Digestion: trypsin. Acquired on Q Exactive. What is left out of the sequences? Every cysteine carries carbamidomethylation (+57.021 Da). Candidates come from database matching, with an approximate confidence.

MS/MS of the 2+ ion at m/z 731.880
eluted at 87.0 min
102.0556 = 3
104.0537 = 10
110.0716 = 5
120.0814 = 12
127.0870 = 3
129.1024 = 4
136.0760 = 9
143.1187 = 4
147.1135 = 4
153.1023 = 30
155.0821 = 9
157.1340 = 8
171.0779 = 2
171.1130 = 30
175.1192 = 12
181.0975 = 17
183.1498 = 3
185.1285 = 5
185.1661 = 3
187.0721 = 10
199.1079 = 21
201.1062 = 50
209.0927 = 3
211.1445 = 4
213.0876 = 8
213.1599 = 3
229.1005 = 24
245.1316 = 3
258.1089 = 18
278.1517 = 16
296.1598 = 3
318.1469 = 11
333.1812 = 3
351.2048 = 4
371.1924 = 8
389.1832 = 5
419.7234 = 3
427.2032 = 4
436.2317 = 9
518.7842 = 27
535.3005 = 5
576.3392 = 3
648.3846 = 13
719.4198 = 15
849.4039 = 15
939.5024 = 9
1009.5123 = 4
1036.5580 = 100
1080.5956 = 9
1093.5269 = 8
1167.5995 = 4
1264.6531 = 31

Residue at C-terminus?
R (arginine).

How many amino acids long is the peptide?
The peptide has 13 residues.

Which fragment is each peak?
104.0537: M immonium
120.0814: F immonium
127.0870: PG-CO internal
136.0760: Y immonium
155.0821: PG internal
157.1340: AL-CO internal
171.1130: a2
175.1192: y1
181.0975: b2-H2O
185.1285: AL internal
185.1661: LV-CO internal
199.1079: b2
201.1062: PM-CO internal
213.1599: LV internal
229.1005: PM internal
278.1517: b3-H2O
296.1598: b3
318.1469: PGY internal
389.1832: PGYA internal
427.2032: b4
436.2317: y3
518.7842: y9²⁺
535.3005: y4
648.3846: y5
719.4198: y6
939.5024: y8
1009.5123: b10-H2O
1036.5580: y9
1167.5995: y10
1264.6531: y11

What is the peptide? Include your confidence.
* PTPMPGYALVFNR [confident, 99%]

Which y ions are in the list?
y1, y3, y4, y5, y6, y8, y9, y10 and y11.